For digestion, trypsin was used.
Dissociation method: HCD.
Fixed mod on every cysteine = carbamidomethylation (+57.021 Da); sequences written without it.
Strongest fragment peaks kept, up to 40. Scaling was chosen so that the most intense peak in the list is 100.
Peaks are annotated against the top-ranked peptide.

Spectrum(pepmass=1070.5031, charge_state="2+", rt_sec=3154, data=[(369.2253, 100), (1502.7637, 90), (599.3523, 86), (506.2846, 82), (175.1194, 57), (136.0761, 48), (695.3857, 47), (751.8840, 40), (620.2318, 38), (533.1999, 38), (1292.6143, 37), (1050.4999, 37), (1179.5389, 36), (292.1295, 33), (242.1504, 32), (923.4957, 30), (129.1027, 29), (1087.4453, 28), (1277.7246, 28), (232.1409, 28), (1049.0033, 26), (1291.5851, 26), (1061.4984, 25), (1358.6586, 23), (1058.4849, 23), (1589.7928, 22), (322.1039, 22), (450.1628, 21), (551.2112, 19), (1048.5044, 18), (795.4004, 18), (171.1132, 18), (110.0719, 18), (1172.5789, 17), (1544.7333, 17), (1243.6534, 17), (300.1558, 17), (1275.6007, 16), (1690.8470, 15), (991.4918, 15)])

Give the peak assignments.
175.1194 is y1 +R, 369.2253 is y3 +PP, 506.2846 is y4 +H, 1050.4999 is y9, 1179.5389 is y10 +E, 1292.6143 is y11 +L, 1502.7637 is y13 +PL, 751.8840 is y13²⁺, 1589.7928 is y14 +S, 795.4004 is y14²⁺, 1690.8470 is y15 +T, 991.4918 is y17²⁺ +YQ, 322.1039 is b2 +[+43.0058]-DY, 450.1628 is b3 +Q, 551.2112 is b4 +T, 1275.6007 is y11-NH3, 533.1999 is b4-H2O, 620.2318 is b5-H2O, 1061.4984 is precursor-H2O²⁺, 292.1295 is internal YQ, 110.0719 is imm(H), 136.0761 is imm(Y)

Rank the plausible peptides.
[+43.0058]-DYQTSPLLETQAEDHPPR (99%)

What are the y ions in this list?
y1, y3, y4, y9, y10, y11, y13, y14, y15 and y17.